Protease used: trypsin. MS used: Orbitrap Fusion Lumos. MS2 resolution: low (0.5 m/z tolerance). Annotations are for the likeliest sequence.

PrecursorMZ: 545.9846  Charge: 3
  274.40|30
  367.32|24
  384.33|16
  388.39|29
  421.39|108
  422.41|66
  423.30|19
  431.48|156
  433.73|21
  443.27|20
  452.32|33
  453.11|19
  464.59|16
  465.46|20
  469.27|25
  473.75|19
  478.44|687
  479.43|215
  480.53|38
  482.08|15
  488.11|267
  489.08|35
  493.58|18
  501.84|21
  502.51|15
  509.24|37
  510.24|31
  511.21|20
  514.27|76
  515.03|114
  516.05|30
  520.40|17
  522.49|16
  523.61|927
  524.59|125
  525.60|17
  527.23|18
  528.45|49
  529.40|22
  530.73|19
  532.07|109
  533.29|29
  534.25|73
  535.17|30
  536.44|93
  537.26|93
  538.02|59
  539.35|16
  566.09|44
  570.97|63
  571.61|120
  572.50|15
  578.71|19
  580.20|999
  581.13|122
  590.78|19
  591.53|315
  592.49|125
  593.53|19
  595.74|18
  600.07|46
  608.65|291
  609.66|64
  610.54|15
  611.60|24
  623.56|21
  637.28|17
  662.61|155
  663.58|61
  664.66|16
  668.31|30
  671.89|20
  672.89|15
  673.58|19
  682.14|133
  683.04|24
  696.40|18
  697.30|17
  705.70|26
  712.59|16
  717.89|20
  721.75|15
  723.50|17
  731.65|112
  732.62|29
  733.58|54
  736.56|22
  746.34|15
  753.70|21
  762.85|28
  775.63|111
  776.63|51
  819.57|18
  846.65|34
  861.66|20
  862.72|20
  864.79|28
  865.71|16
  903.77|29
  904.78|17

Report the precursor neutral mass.
1634.932 Da = 3 × (m/z − 1.00728).

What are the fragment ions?
274.40: y2
367.32: b7 2+
388.39: y7 2+
421.39: y3
431.48: b8 2+
478.44: y4
479.43: y4 13C
488.11: b9 2+
523.61: b10 2+
580.20: b11 2+
591.53: y5
592.49: y5 13C
608.65: b12 2+
662.61: y6
663.58: y6 13C
682.14: b13 2+
731.65: b14 2+
733.58: b7
775.63: y7
776.63: y7 13C
861.66: b8
903.77: y8
904.78: y8 13C

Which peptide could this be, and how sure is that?
QHGLTPVQLALGFVR [99%]

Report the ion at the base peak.
The ion at m/z 580.20 is b11 2+, corresponding to the first 11 residues (QHGLTPVQLAL), charge 2+.

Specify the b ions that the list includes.
b7, b8, b9, b10, b11, b12, b13 and b14.

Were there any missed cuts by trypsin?
There are none.

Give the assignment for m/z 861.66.
The peak at m/z 861.66 is b8: the first 8 residues (QHGLTPVQ), charge 1+.